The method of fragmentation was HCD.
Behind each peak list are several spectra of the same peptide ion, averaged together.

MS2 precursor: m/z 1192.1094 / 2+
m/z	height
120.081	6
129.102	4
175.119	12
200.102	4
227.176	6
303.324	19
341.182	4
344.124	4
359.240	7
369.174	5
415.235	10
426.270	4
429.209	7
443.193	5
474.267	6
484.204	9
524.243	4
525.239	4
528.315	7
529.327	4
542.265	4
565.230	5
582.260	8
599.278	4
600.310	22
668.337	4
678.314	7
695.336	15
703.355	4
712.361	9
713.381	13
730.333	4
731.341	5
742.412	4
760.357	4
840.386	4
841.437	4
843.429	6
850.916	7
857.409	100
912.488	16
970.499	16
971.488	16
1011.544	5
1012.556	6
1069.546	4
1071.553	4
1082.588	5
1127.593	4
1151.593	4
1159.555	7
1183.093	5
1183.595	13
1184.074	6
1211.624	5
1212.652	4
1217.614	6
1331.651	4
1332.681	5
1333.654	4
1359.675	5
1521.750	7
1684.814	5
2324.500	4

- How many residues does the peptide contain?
  A total of 20 residues.

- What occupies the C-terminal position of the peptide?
  R (arginine).

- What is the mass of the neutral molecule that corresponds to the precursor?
  2382.204 Da, i.e. (m/z − 1.00728) × 2.

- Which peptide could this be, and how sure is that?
  LLAQIC[+57.0215]YYFEAVAQLPQEAR (0.99)

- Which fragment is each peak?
  y1+ 175.119
y5+ 600.310
y6+ 713.381
y7+ 841.437
y8+ 912.488
y9+ 1011.544
y10+ 1082.588
y11+ 1211.624
y13+ 1521.750
y14+ 1684.814
b2+ 227.176
b4+ 426.270
y16-H2O++ 970.499
precursor-H2O++ 1183.093
precursor-NH3++ 1183.595
imm F 120.081
y9+ iso1 1012.556

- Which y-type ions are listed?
  y1, y5, y6, y7, y8, y9, y10, y11, y13 and y14.